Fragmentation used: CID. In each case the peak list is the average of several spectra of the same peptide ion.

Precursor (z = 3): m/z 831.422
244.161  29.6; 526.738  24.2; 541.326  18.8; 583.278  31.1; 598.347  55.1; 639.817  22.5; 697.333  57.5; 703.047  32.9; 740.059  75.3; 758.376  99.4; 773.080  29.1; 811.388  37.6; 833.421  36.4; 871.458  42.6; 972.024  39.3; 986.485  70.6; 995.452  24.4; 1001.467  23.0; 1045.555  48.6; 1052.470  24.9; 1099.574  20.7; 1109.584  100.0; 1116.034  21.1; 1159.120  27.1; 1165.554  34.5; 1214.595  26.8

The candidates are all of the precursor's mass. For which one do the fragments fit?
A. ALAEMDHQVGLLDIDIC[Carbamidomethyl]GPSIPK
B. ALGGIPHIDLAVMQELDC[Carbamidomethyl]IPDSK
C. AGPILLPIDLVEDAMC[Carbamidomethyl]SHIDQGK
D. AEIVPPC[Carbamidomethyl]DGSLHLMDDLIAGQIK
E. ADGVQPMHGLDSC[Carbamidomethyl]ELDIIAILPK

Option A. Matched b and y ions stand at 16 for A, 0 for B, 0 for C, 0 for D and 1 for E.

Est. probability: 0.99
Matched peaks:
244.161 y2
526.738 b10++
541.326 y5
583.278 b11++
598.347 y6
639.817 b12++
697.333 b13++
758.376 y7
811.388 b15++
871.458 y8
986.485 y9
995.452 b9
1052.470 b10
1099.574 y10
1116.034 b21-H2O++
1165.554 b11
1214.595 y11